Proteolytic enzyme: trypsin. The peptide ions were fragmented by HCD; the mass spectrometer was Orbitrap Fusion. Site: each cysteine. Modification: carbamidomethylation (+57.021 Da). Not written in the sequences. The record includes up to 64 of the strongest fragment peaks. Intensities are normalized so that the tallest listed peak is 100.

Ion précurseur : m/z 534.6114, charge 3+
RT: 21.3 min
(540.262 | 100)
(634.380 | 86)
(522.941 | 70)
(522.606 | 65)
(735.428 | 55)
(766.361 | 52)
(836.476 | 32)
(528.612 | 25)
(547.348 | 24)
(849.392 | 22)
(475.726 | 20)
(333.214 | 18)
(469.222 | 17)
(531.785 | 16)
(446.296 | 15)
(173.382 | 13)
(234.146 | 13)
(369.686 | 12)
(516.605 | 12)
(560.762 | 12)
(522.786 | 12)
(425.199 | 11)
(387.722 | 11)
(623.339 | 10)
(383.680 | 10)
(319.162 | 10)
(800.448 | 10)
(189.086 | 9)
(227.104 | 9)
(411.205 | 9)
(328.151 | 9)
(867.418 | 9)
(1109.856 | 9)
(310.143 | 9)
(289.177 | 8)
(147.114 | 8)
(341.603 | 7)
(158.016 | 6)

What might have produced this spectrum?
M(ox)IHAAPETTSTIVSK
Match confidence: high, 99%

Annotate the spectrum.
y1 (147.114), int(TS) (189.086), int(PE) (227.104), y2 (234.146), int(PET-H2O) (310.143), b6++ (319.162), int(PET) (328.151), y3 (333.214), b7++ (383.680), b8-H2O++ (425.199), y4 (446.296), b4 (469.222), b9-H2O++ (475.726), y10-H2O++ (522.786), prec-H2O+++ (528.612), y10++ (531.785), b5 (540.262), y5 (547.348), y6 (634.380), y7 (735.428), b7 (766.361), y8 (836.476), b8-H2O (849.392), b8 (867.418)

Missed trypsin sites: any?
Zero.

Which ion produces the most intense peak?
The peak at m/z 540.262 is the ion b5, which here means the first 5 residues (MIHAA), charge 1+.

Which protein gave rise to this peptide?
FeS cluster assembly protein SufB (sufB, A0A0D8FY05), residues 332 to 346.

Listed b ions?
b4, b5, b6, b7 and b8.